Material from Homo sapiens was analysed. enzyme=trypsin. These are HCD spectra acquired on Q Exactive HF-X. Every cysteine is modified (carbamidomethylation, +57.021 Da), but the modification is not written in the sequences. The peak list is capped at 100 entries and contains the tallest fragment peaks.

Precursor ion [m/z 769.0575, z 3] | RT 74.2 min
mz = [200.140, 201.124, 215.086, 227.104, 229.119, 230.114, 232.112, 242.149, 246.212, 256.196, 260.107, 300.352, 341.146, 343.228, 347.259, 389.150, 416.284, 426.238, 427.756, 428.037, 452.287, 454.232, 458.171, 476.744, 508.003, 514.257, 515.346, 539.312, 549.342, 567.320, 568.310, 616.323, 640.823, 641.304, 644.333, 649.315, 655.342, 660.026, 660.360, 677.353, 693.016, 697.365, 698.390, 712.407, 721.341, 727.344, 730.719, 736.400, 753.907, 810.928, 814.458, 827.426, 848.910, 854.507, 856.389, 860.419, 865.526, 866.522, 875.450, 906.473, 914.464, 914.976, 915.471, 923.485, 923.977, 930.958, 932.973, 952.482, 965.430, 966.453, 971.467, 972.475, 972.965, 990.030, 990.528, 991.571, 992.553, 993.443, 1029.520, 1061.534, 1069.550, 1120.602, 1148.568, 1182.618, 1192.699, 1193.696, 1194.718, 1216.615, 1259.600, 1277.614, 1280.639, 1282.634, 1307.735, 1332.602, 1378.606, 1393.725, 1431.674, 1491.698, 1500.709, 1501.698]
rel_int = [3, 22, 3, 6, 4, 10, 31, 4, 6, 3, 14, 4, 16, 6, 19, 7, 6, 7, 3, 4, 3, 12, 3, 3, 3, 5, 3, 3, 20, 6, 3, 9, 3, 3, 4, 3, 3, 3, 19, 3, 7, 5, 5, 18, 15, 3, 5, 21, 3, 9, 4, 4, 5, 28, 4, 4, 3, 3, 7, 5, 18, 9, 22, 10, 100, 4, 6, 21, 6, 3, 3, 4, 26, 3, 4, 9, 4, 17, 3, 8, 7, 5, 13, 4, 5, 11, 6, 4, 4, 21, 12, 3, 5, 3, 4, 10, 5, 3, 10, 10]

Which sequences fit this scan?
1) DLK[Label:2H(4)]PENILCEHPNQVS[Phospho]PVK[Label:2H(4)]	99%

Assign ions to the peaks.
347.26 is y3, 514.26 is y4, 952.48 is y8, 476.74 is y8(2+), 1378.61 is y11, 1491.70 is y12, 972.97 is y16(2+), 693.02 is y17(3+), 229.12 is b2, 814.46 is b7, 1216.62 is b10, 677.35 is b11(2+), 416.28 is y4-H3PO4, 515.35 is y5-H3PO4, 854.51 is y8-H3PO4, 427.76 is y8-H3PO4(2+), 991.57 is y9-H3PO4, 1120.60 is y10-H3PO4, 1280.64 is y11-H3PO4, 640.82 is y11-H3PO4(2+), 1393.73 is y12-H3PO4, 697.37 is y12-H3PO4(2+), 753.91 is y13-H3PO4(2+), 810.93 is y14-H3PO4(2+), 875.45 is y15-H3PO4(2+), 923.98 is y16-H3PO4(2+), 990.03 is y17-H3PO4(2+), 343.23 is b3-H2O, 1069.55 is b9-H2O, 930.96 is b16-H3PO4(2+), 201.12 is a2, 736.40 is p-H3PO4(3+), 227.10 is PE internal, 246.21 is LK[Label:2H(4)] internal, 341.15 is PEN internal, 454.23 is PENI internal, 727.34 is PENILC internal, 990.53 is y17-H3PO4(2+) M+1